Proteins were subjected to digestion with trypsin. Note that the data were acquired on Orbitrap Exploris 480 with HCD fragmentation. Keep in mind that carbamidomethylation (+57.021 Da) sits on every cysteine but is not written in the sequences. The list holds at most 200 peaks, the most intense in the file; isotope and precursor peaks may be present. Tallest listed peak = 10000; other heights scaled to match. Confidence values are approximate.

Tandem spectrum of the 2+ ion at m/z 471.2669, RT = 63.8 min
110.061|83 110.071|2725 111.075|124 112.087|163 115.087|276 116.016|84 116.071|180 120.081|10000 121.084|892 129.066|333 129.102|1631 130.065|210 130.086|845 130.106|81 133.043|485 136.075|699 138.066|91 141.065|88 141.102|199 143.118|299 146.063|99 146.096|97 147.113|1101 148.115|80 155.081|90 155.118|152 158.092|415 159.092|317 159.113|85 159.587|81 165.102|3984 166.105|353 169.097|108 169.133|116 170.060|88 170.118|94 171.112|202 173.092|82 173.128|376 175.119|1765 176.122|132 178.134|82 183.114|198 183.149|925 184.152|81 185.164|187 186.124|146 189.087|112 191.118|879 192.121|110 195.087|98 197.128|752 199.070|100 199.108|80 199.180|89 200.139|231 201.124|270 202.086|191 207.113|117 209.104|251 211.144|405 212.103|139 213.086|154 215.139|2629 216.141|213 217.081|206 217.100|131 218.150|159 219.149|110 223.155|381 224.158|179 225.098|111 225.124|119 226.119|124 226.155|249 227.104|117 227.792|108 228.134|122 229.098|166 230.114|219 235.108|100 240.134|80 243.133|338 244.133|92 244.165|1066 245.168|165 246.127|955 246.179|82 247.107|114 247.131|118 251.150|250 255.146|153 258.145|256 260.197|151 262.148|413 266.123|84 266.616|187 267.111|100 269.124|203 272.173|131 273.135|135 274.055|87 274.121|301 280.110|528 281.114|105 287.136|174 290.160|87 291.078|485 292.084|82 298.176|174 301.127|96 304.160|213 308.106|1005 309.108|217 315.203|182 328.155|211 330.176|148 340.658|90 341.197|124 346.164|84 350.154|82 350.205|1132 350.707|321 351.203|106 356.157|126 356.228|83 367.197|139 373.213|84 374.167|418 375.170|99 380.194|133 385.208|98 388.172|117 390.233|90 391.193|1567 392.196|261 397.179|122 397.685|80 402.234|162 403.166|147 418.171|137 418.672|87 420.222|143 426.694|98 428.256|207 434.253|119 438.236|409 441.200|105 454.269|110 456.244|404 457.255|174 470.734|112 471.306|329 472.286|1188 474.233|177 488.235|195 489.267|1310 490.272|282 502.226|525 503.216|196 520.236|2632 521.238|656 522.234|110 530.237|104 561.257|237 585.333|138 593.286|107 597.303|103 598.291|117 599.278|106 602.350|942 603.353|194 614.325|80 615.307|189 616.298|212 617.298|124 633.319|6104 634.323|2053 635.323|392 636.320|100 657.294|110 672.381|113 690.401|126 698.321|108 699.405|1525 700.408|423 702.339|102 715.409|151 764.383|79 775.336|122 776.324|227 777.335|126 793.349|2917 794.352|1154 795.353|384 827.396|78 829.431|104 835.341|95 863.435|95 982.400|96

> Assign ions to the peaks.
147.113 y1 | 244.165 y2 | 315.203 y3 | 402.234 y4 | 489.267 y5 | 602.350 y6 | 699.405 y7 | 350.205 y7++ | 243.133 b2 | 129.102 y1-H2O | 130.086 y1-NH3 | 226.155 y2-H2O | 298.176 y3-NH3 | 385.208 y4-NH3 | 341.197 y7-H2O++ | 225.124 b2-H2O | 215.139 a2 | 130.106 y1-H2O M+1 | 148.115 y1 M+1 | 216.141 a2 M+1 | 245.168 y2 M+1 | 350.707 y7++ M+1 | 490.272 y5 M+1 | 603.353 y6 M+1 | 700.408 y7 M+1

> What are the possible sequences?
EIPLSSAPK (high)

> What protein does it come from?
Protein SYS1 homolog (Sys1, Q78S06), residues 145 to 153.

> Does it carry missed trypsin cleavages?
No missed sites.

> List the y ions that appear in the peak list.
y1, y2, y3, y4, y5, y6 and y7.

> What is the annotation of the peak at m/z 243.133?
The peak at m/z 243.133 belongs to b2, i.e. the first 2 residues (EI), charge 1+.